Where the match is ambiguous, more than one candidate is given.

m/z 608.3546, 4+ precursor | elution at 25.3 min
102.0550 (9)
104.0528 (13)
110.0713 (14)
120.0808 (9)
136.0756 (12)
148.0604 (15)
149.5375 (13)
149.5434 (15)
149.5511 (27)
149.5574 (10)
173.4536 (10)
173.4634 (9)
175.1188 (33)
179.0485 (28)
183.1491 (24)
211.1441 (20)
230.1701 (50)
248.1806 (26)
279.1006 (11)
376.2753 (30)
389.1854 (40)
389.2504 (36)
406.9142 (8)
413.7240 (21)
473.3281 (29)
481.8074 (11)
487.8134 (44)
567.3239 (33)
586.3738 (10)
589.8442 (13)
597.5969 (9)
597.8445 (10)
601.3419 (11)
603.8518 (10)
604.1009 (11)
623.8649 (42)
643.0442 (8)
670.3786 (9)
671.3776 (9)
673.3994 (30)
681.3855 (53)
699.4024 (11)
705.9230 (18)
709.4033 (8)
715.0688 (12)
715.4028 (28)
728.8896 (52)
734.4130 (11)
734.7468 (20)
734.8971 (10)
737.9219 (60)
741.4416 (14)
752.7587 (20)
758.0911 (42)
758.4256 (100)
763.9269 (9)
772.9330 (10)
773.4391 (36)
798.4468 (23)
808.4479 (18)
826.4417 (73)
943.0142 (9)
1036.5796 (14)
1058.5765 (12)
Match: [TMT6plex]-FK[TMT6plex]VEESYDLK[TMT6plex]DTLR
Confidence in the match: almost certain
Elemental formula: C102[13C]12H183N22[15N]3O32 | Calculated monoisotopic mass: 2429.3775 Da | Mass error: +4.9 ppm | Organism: Homo sapiens | Observed mass: 2429.389 Da
Ions assigned:
  102.0550 imm(E)
  120.0808 imm(F)
  136.0756 imm(Y)
  175.1188 y1+
  230.1701 whole tag
  389.2504 y3+
  481.8074 b4++
  487.8134 y6++
  586.3738 int. K[TMT6plex]VE
  589.8442 b6++
  603.8518 prec-H2O++++
  604.1009 prec-NH3++++
  643.0442 b10+++
  670.3786 y9++
  671.3776 b7++
  681.3855 b11+++
  715.0688 b12+++
  715.4028 b12+++ isotope
  728.8896 b8++
  734.8971 y10++
  752.7587 b13+++

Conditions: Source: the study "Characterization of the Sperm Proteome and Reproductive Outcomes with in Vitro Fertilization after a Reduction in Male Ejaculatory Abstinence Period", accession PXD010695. Taxon: Homo sapiens. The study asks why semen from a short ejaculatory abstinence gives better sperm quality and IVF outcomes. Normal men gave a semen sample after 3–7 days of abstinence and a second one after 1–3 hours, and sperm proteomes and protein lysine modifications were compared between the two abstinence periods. Sample details: material: sperm from semen; clinical group: normal. The digestion used trypsin. Acquired on Orbitrap Fusion with HCD.